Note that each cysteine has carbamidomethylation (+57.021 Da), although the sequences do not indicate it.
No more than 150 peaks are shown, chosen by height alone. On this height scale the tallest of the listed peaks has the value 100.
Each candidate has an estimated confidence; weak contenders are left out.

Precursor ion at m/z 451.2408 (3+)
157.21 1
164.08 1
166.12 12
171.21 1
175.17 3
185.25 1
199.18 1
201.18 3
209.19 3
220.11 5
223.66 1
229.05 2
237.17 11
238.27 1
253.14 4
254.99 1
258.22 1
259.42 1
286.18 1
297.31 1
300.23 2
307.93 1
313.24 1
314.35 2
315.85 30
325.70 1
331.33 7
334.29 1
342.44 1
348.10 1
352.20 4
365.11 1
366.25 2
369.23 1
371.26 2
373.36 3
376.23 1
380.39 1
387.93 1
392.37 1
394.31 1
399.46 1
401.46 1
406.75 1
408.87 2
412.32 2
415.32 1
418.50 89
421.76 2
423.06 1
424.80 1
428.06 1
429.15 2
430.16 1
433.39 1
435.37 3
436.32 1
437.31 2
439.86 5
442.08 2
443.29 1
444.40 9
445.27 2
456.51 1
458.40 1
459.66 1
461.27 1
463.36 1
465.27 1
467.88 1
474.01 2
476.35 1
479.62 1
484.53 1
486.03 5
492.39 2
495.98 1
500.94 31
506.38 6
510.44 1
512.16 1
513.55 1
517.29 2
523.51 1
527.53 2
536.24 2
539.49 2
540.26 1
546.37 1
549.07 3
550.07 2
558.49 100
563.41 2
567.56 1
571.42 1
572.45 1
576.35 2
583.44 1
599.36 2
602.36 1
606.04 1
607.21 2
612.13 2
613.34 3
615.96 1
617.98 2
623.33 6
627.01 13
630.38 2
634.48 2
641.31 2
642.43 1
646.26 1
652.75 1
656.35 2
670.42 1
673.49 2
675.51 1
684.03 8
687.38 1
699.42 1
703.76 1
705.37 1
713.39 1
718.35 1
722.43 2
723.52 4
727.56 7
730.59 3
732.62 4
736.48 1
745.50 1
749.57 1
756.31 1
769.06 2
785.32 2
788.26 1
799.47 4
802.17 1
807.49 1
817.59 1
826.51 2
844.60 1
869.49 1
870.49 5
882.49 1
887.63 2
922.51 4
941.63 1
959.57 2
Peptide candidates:
1. VHDIAADLADRR | 0.99
Modifications: none
Elemental formula: C56H94N20O19
Mass error: +0.1 ppm
Bonds covered: 9 of 11
Residues whose order the peaks leave open: L8-D10
Explained peaks:
- y2^2+, 166.12
- y1, 175.17
- a2, 209.19
- b2, 237.17
- y5^2+, 315.85
- y2, 331.33
- b3, 352.20
- y6^2+, 373.36
- y7^2+, 408.87
- b8^2+ or y11^3+, 418.50
- y8^2+, 444.40
- y9^2+, 500.94
- y10^2+, 558.49
- y5-17, 613.34
- y11^2+, 627.01
- b7, 722.43

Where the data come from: The study cultivates the Antarctic nanohaloarchaeon Candidatus Nanohaloarchaeum antarcticus and shows it depends on the haloarchaeal host Halorubrum lacusprofundi. Proteomics of an enrichment co-culture rich in the nanohaloarchaeon assessed its metabolic pathways and the very large SPEARE protein. Protein from one culture was separated by gel electrophoresis into molecular-weight slices, and each slice was analysed. Conditions of this sample: run type: fraction series; organism: Candidatus Nanohaloarchaeum antarcticus with Halorubrum lacusprofundi (enrichment co-culture); material: cells (whole cell protein extract); extract: SDS-PAGE gel slice, in-gel trypsin digest; fraction: gel slice below 52 kDa. Proteins were cut into peptides with trypsin. Measurements were performed with Orbitrap Fusion Lumos as the instrument. Fragment tolerance: 0.5 m/z.